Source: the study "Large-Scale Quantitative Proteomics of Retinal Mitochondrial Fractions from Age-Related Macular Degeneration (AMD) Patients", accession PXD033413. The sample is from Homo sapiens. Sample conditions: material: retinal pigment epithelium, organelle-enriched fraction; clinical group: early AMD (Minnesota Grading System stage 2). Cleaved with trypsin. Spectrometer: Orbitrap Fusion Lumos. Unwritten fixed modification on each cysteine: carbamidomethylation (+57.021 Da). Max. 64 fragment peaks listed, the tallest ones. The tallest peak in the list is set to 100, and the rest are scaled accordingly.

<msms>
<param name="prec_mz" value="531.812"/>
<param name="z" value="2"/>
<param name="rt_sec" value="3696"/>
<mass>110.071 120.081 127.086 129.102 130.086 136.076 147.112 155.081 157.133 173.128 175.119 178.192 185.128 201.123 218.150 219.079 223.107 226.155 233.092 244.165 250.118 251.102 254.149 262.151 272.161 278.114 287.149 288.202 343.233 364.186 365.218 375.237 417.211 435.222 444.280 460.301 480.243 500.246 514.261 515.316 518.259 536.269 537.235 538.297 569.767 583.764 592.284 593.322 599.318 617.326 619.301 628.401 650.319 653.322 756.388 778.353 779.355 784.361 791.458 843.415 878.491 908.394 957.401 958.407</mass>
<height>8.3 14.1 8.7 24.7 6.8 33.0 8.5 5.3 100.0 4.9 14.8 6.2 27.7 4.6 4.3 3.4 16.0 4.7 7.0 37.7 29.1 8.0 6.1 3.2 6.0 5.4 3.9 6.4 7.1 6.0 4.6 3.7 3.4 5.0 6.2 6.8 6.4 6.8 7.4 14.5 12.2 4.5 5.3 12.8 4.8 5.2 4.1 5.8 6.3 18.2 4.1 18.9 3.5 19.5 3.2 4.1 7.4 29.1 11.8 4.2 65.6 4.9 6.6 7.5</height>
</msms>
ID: AISYLATVPK, probability 0.99
Modified residues: none
Chemical formula: C50H83N11O14
Monoisotopic mass: 1061.6121 Da
Share of listed intensity explained: 57%
Cleavages seen: 8 of 9
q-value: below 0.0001
Protein match: DnaJ homolog subfamily C member 25 (DNAJC25, Q9H1X3)
Residues: 174-183
Fragment annotation: a2 at 157.133; y8 at 878.491; y2 at 244.165; immonium Y at 136.076; b2 at 185.128; y1-H2O at 129.102; y6 at 628.401; SY-CO internal at 223.107; y5 at 515.316; y7 at 791.458; y1 at 147.112; SY internal at 251.102; y3 at 343.233; SY-H2O internal at 233.092; y1-NH3 at 130.086; y4 at 444.280; b3-H2O at 254.149; b3 at 272.161; ISY internal at 364.186; b4 at 435.222; IS-CO internal at 173.128; y2-H2O at 226.155; IS internal at 201.123; b4-H2O at 417.211